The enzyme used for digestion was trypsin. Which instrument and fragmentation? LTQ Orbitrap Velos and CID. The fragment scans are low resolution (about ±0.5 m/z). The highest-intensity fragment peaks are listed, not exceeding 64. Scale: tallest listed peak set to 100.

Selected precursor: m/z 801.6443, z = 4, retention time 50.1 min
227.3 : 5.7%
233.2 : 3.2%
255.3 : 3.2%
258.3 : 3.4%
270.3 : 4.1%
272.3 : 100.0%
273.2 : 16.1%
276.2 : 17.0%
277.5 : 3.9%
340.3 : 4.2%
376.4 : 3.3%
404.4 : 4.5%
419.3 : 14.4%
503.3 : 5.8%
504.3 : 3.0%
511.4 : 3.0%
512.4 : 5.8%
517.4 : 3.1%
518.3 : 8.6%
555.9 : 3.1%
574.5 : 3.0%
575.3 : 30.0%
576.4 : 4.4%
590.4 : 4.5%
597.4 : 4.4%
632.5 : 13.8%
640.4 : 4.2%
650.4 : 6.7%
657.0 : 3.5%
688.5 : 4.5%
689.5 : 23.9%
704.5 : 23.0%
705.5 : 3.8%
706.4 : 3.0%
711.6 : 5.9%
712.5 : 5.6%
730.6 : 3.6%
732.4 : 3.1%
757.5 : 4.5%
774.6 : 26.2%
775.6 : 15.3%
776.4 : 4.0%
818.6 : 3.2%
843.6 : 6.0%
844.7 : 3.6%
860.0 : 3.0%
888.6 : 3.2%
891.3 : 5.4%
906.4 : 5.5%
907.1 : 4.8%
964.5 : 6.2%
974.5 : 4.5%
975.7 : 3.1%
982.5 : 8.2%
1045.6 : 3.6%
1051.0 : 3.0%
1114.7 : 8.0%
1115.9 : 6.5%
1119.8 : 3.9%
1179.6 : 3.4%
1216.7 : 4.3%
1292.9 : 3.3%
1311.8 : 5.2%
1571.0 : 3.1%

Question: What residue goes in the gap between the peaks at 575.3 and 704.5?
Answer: The difference is 129.2, which corresponds to glutamate (E), residue mass 129.0.

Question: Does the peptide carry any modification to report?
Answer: Affirmative: an iTRAQ 8-plex tag on the N-terminus, oxidation on M4 and oxidation on M23.

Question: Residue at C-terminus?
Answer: The residue is arginine (R).

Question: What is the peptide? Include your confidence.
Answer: (+304.21)-DTEM(+15.99)GQQSLLFQIDYPEIAEGVM(+15.99)PR
Reliability: confident, 99%

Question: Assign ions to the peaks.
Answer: 255.3 [y2-NH3+], 272.3 [y2+], 419.3 [y3+], 503.3 [b2-H2O+], 518.3 [y4+], 575.3 [y5+], 576.4 [y5+ isotope], 632.5 [b3-H2O+], 650.4 [b3+], 704.5 [y6+], 705.5 [y6+ isotope], 757.5 [y7-H2O+], 888.6 [y8+], 982.5 [b6+], 1045.6 [b15++], 1114.7 [y10+], 1115.9 [y10+ isotope], 1179.6 [b8-H2O+], 1571.0 [b11+]

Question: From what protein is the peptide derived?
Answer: Splicing factor 3A subunit 2 (Sf3a2, Q6AXT8, Rattus norvegicus), residues 124 to 148; it is shared, with other genes numbering 1.

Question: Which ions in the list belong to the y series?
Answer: y2, y3, y4, y5, y6, y8 and y10.

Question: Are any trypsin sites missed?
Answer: The peptide contains none.